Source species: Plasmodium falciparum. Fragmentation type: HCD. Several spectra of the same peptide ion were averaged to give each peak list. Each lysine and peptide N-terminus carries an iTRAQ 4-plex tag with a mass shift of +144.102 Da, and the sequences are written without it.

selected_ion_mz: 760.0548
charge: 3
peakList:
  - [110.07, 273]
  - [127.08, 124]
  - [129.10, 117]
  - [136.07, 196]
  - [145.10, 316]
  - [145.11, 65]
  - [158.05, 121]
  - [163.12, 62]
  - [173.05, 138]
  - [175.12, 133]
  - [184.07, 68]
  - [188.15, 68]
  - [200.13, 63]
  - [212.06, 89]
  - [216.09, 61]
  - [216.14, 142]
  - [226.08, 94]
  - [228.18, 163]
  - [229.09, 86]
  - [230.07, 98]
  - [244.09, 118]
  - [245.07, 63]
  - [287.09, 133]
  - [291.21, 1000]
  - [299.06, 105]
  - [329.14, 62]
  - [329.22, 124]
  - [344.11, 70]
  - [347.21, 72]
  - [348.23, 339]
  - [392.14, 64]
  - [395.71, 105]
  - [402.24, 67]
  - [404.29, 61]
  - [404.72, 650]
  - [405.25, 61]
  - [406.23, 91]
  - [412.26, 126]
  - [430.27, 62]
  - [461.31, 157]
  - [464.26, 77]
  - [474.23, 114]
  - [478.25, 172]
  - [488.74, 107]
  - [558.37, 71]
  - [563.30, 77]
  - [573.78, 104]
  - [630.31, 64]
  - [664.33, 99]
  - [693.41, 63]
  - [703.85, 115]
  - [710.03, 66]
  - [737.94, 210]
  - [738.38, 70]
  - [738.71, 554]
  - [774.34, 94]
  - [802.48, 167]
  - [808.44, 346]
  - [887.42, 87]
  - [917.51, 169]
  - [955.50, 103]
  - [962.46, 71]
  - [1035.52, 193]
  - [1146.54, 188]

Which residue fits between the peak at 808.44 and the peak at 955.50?
Delta = 147.06; match: phenylalanine (F) (residue mass 147.07).

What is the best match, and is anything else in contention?
KFEDFLGSM[Oxidation]ENNRDK (confidence 99%)

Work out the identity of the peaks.
291.21 (y1) | 406.23 (y2) | 395.71 (y5++) | 693.41 (b3) | 347.21 (b3++) | 808.44 (b4) | 404.72 (b4++) | 955.50 (b5) | 478.25 (b5++) | 563.30 (b7++) | 1146.54 (y9-CH4SO) | 738.71 (precursor-CH4SO+++) | 392.14 (int(FED)) | 145.10 (whole tag)

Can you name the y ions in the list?
y1, y2 and y5.

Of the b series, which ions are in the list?
b3, b4, b5 and b7.

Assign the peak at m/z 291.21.
m/z 291.21, ion y1, the last residue (K), charge 1+.